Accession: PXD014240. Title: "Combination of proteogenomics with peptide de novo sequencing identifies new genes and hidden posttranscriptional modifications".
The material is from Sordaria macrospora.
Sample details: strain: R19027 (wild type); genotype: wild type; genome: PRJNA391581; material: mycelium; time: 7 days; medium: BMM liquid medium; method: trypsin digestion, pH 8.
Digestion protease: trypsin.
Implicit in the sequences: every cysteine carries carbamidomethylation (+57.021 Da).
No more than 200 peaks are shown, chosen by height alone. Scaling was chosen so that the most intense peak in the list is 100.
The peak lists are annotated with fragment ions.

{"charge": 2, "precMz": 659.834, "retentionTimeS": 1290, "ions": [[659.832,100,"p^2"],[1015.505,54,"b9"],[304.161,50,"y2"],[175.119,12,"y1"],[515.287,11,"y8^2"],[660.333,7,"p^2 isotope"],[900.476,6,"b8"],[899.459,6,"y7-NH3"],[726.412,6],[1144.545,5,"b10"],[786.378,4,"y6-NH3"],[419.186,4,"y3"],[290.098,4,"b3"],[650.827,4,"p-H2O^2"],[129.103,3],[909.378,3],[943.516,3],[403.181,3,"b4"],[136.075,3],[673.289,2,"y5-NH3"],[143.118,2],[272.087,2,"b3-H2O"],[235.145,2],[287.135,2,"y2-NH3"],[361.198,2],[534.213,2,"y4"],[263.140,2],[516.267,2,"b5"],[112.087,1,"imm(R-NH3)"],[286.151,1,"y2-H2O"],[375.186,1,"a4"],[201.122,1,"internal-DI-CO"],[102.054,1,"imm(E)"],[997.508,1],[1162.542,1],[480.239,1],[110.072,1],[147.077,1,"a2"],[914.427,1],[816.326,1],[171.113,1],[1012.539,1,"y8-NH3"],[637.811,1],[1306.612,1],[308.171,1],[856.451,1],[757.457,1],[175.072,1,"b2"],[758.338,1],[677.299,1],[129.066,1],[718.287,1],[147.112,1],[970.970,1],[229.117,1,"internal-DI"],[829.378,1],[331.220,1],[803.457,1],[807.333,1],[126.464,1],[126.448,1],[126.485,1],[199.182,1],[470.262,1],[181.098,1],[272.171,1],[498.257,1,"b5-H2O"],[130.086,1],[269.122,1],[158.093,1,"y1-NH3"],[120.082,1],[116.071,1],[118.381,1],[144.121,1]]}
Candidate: SSDILIRDDER
Confidence: 99%
Modifications: none; Elemental formula: C53H91N17O22; Calculated monoisotopic mass: 1317.6525 Da; Source protein: Uncharacterized protein (SMACR_01553, A0A8S9A366); Organism: Sordaria macrospora